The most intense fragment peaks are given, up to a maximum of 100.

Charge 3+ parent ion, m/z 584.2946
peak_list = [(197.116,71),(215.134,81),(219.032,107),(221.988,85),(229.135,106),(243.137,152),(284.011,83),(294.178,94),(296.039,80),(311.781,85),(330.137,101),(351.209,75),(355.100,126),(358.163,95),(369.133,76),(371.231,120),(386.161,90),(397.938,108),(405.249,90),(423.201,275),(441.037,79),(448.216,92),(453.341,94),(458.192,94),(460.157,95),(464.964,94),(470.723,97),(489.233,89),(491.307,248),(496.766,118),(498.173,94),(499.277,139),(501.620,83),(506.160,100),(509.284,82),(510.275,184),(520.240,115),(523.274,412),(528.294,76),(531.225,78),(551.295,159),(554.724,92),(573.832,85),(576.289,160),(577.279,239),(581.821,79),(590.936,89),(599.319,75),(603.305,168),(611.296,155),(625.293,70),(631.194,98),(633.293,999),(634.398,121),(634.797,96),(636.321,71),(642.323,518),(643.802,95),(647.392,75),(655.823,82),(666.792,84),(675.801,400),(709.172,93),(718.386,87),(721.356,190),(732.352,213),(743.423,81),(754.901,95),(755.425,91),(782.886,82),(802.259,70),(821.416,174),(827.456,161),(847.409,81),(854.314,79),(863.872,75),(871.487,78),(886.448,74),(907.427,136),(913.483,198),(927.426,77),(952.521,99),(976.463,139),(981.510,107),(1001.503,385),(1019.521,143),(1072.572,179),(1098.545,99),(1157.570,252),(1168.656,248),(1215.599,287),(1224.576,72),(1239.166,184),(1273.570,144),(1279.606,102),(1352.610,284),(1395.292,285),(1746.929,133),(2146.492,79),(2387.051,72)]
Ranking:
* IADVHVADPTVGGASDAR | 90%
Monoisotopic mass: 1749.8646 Da
Matched intensity: 15%
Source protein: Transducer protein CosT (cosT, Q9HP84)
Location: 130-147
Taxon: Halobacterium salinarum
Measured neutral mass: 1749.862 Da
Assigned peaks: 633.29 (y7), 1001.50 (b10-H2O), 1215.60 (y13), 821.42 (b8), 1019.52 (b10), 448.22 (y4)

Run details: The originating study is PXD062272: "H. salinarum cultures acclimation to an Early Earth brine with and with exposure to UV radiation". This sample is of Halobacterium salinarum NRC-1 origin. Sample conditions: strain: NRC-1; material: cell envelope extract; extract: cell envelope proteins, tryptic digest. Digestion: trypsin. What were the spectra measured on? maXis.